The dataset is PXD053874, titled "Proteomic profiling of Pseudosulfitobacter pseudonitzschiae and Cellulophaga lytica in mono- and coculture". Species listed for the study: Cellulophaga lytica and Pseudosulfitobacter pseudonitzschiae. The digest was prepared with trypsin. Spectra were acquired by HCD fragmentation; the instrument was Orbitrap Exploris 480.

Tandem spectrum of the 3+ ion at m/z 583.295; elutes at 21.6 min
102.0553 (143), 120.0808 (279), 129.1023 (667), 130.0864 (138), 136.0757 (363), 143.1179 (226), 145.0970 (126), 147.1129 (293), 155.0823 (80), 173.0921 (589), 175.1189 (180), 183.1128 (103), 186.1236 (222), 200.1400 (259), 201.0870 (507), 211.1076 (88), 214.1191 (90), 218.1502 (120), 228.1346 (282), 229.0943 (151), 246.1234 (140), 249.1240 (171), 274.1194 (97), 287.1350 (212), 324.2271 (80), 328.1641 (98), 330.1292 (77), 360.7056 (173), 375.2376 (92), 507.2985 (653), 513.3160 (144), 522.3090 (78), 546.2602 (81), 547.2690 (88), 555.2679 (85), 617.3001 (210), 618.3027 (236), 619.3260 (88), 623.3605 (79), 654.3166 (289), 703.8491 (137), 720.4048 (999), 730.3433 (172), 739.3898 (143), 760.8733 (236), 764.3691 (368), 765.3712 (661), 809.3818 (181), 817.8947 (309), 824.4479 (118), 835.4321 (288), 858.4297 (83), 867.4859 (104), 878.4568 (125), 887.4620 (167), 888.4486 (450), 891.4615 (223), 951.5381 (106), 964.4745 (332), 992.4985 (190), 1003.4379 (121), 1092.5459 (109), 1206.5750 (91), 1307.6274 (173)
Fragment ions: 147.1129 y1+, 218.1502 y2+, 730.3433 y6+, 858.4297 y7+, 1092.5459 y9+, 1206.5750 y10+, 1307.6274 y11+, 654.3166 y11++, 703.8491 y12++, 760.8733 y13++, 817.8947 y14++, 228.1346 b2+, 129.1023 y1-H2O+, 130.0864 y1-NH3+, 809.3818 y14-NH3++, 211.1076 b2-NH3+, 200.1400 a2+, 328.1641 NNV internal, 102.0553 imm. E, 120.0808 imm. F, 136.0757 imm. Y
First choice: INNVTNSFKGEYYAK, very high, 99%
Theoretical neutral mass: 1746.8577 Da | Intensity explained: 32% | Cleavages seen: 10 of 14 | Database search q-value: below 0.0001 | From protein: Cysteine synthase (Celly_2721, F0RAH5) | Position in protein: 23-37 | Organism: Cellulophaga lytica | Neutral mass: 1746.863 Da